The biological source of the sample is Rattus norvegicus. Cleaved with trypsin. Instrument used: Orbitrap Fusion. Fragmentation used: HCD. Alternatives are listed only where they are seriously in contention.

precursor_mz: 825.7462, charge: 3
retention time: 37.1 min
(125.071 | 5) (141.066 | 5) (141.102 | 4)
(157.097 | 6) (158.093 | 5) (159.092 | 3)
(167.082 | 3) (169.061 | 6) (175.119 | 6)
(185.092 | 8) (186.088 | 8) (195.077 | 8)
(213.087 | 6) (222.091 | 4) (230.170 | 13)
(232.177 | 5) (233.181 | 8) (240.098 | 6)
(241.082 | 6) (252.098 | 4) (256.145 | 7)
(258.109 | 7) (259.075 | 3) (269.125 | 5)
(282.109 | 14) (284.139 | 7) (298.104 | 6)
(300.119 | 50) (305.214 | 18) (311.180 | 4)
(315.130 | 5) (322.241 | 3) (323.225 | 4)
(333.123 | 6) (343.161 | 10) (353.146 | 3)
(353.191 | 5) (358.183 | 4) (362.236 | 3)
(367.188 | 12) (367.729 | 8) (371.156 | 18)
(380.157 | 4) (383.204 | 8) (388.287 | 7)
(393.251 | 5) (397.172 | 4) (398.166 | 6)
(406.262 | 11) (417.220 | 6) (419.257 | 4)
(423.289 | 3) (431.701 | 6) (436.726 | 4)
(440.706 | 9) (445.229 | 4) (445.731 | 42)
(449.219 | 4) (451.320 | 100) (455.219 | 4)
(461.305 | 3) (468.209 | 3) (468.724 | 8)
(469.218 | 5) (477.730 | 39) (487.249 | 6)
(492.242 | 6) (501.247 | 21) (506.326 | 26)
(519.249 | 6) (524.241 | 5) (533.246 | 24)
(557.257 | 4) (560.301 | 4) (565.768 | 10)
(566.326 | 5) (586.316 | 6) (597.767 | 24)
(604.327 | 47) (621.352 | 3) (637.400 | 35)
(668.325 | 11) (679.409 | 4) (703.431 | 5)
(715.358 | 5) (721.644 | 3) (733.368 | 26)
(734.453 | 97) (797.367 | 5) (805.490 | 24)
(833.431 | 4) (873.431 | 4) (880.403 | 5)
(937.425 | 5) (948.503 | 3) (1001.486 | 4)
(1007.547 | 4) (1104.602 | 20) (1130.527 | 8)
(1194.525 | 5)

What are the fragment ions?
451.320 = y1 +K(+304.21), 637.400 = y2 +W, 734.453 = y3 +P, 367.729 = y3²⁺, 805.490 = y4 +A, 1007.547 = y6 +SD, 1104.602 = y7 +P, 406.262 = b1 +(+304.21)-T, 668.325 = b3 +M(+15.99)D, 797.367 = b4 +E, 604.327 = b3-CH4SO, 733.368 = b4-CH4SO, 880.403 = b5-CH4SO, 937.425 = b6-CH4SO, 1194.525 = b8-CH4SO, 282.109 = int. PSD-H2O, 300.119 = int. PSD, 315.130 = int. GQE, 333.123 = int. M(+15.99)GQ, 371.156 = int. PSDA, 468.209 = int. PSDAP, 159.092 = imm W, 305.214 = cleaved tag

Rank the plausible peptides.
(+304.21)-TM(+15.99)DEM(+15.99)GQEIPSDAPWK(+304.21)
Match probability: 90%